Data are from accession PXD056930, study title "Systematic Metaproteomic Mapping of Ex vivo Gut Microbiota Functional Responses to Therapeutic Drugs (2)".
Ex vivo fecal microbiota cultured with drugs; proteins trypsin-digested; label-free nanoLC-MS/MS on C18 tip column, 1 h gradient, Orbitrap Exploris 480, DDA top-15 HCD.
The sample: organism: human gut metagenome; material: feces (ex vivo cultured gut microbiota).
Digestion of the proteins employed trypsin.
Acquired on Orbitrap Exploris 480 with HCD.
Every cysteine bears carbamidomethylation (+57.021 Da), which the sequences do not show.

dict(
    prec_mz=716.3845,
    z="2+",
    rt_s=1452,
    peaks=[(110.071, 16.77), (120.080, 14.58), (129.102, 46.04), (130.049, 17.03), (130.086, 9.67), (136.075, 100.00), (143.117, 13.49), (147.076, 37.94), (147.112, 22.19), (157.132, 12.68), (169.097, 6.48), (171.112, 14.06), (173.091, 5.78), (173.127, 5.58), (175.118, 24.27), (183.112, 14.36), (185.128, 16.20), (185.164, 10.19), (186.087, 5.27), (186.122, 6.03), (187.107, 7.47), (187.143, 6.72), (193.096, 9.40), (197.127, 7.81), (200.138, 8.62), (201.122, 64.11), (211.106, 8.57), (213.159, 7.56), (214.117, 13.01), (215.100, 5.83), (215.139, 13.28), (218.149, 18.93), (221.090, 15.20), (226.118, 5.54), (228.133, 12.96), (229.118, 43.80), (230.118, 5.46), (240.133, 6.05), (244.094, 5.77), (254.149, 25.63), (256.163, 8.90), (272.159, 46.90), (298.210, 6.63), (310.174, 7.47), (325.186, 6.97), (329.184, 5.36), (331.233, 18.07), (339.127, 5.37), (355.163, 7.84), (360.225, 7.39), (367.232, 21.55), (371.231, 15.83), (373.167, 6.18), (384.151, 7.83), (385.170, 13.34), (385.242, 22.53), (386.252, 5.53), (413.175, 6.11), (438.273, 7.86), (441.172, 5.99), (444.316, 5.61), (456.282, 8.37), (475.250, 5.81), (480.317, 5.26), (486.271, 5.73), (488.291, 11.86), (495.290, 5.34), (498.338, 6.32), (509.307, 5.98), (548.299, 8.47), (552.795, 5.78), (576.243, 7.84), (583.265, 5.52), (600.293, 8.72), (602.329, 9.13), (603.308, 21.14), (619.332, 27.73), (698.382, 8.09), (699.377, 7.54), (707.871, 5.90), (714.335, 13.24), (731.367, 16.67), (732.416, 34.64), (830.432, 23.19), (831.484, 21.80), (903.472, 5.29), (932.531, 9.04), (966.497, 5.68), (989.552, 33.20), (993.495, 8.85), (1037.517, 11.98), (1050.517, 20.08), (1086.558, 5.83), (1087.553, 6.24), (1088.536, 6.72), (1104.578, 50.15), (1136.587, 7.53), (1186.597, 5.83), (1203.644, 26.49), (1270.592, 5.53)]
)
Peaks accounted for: a2 (201.12) | y10 (1104.58) | b2 (229.12) | y6 (732.42) | y9 (989.55) | y5 (619.33) | y11 (1203.64) | y1 (175.12) | internal TVIA (385.24) | y7 (831.48) | internal GTVI (371.23) | y11++ (602.33) | y8 (932.53) | b2-H2O (211.11) | y4 (548.30) | b3-H2O (310.17) | y10-NH3 (1087.55) | parent-NH3++ (707.87) | y10++ (552.80) | y9-H2O++ (486.27) | b6-H2O (583.27)
Candidate: EVVDGTVIAMNKR, probability 99%
Elemental formula: C60H106N18O20S | Intensity explained: 31% | Bonds covered: 9 of 12 | Neutral mass: 1430.754 Da
Another precursor seems to contribute: YGYGYVQGADAAAK/2 at m/z 717.34, with y1 (147.11) | y2 (218.15) | b2 (221.09) | y4 (360.23) | b3 (384.15) | b4 (441.17) | y5 (475.25) | y7 (603.31) | y8 (731.37) | y9 (830.43) | y10 (993.50) | y11 (1050.52)